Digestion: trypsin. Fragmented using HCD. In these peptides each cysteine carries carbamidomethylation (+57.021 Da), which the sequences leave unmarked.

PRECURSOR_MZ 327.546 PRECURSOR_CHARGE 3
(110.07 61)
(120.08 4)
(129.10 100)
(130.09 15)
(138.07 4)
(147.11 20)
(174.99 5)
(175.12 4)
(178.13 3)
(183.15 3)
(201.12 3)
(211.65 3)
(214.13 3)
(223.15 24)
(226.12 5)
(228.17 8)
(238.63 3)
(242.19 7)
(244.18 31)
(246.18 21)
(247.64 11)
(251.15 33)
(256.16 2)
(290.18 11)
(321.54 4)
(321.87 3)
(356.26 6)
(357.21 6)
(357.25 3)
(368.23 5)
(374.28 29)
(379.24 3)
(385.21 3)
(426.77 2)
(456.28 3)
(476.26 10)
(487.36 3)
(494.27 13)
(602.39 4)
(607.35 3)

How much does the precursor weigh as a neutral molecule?
Multiplying (m/z − 1.00728) by 3 gives a neutral mass of 979.616 Da.

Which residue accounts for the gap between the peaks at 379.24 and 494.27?
Gap: 115.03 | Match: aspartate (D) | Residue mass: 115.03

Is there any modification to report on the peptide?
No modifications to list.

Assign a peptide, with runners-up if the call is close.
HLKDIKVK
Posterior probability: 0.99

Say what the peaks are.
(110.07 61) [imm. H]
(120.08 4) [?]
(129.10 100) [y1-H2O]
(130.09 15) [y1-NH3]
(138.07 4) [?]
(147.11 20) [y1]
(174.99 5) [?]
(175.12 4) [?]
(178.13 3) [?]
(183.15 3) [?]
(201.12 3) [?]
(211.65 3) [?]
(214.13 3) [?]
(223.15 24) [a2]
(226.12 5) [?]
(228.17 8) [y2-H2O]
(238.63 3) [b4-H2O 2+]
(242.19 7) [internal LK]
(244.18 31) [y4 2+]
(246.18 21) [y2]
(247.64 11) [b4 2+]
(251.15 33) [b2]
(256.16 2) [?]
(290.18 11) [?]
(321.54 4) [p-H2O 3+]
(321.87 3) [p-NH3 3+]
(356.26 6) [y3-H2O]
(357.21 6) [internal LKD]
(357.25 3) [y3-NH3]
(368.23 5) [b6 2+]
(374.28 29) [y3]
(379.24 3) [b3]
(385.21 3) [?]
(426.77 2) [?]
(456.28 3) [internal DIKV]
(476.26 10) [b4-H2O]
(487.36 3) [y4]
(494.27 13) [b4]
(602.39 4) [y5]
(607.35 3) [b5]

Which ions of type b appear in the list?
b2, b3, b4, b5 and b6.

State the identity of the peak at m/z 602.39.
m/z 602.39 = y5; the last 5 residues (DIKVK), charge 1+.

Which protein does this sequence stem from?
Nucleosome assembly protein 1-like 1 (NAP1L1, P55209), residues 195 to 202.

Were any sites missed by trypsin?
Yes: after K3 and K6 (2 in all).